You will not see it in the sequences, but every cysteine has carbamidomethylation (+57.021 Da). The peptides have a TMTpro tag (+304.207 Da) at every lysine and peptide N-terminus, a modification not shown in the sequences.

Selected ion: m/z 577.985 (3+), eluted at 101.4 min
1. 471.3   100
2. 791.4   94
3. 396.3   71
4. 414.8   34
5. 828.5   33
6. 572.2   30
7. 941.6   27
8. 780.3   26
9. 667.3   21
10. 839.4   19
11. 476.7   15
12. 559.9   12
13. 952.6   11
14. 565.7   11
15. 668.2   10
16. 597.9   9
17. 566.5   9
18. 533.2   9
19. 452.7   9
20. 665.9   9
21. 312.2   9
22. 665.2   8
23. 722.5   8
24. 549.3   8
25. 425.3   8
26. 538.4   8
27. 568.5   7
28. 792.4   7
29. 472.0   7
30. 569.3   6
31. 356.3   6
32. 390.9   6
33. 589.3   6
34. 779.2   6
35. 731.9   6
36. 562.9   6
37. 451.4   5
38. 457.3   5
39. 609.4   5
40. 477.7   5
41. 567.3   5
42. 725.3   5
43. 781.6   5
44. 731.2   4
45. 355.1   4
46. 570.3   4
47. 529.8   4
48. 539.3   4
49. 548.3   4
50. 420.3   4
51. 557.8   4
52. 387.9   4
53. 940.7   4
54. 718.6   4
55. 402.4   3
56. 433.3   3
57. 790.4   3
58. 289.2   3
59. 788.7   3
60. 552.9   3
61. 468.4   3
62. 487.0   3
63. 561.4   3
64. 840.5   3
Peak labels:
y_2	289.2
y_6^2+	396.3
y_3	402.4
b_5^2+	414.8
y_7^2+	452.7
b_6^2+	471.3
precursor-H2O^3+	572.2
b_9^2+	665.9
b_10^2+	722.5
y_6	791.4
y_6 M+1	792.4
b_5	828.5
b_6	941.6
Best match: GGVFYIPEYLNR (0.99)
PTMs: only the fixed ones
Backbone bonds with an ion: 4 of 11
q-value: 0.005
Protein: 5'-AMP-activated protein kinase catalytic subunit alpha-2 (PRKAA2, P54646)
Location: 228-239
Species: Homo sapiens
Observed mass: 1730.933 Da
Order taken from the database: G1-Y5, P7-Y9, N11-R12

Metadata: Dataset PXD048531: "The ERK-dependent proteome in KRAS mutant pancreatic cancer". The sample was taken from Homo sapiens. Conditions of this sample: material: cultured cells; health: pancreatic ductal adenocarcinoma (KRAS mutant); extract: total peptides (global proteome); multiplexed conditions: SCH772984 1 uM vs vehicle (DMSO), 1 h and 24 h; fraction: 16. Proteins were subjected to digestion with trypsin. Instrument: Orbitrap Fusion Lumos, CID. Low-resolution MS/MS; allow 0.5 m/z on fragment masses.